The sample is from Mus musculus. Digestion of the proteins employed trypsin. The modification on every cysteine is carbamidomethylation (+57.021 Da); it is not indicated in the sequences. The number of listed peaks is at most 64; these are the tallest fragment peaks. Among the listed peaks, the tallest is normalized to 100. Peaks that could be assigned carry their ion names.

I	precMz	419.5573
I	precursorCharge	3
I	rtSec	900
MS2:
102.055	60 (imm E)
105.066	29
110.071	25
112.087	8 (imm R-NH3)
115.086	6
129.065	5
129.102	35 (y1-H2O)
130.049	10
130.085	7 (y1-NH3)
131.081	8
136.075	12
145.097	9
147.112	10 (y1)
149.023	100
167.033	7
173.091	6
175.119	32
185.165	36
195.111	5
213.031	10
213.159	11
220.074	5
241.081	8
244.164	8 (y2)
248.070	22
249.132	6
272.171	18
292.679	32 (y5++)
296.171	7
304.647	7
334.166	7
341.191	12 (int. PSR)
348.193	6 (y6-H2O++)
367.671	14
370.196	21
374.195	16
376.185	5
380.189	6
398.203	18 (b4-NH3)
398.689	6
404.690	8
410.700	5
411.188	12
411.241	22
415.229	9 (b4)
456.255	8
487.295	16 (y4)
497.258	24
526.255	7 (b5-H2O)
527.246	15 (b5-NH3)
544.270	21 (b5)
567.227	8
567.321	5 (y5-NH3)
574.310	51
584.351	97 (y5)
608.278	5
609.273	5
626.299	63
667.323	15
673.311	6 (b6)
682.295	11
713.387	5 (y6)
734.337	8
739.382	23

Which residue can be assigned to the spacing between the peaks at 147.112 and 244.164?
The gap amounts to 97.052; the matching residue is proline (P) at residue mass 97.053.

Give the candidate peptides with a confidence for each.
KGTQEEPSRPK
Certainty: 99%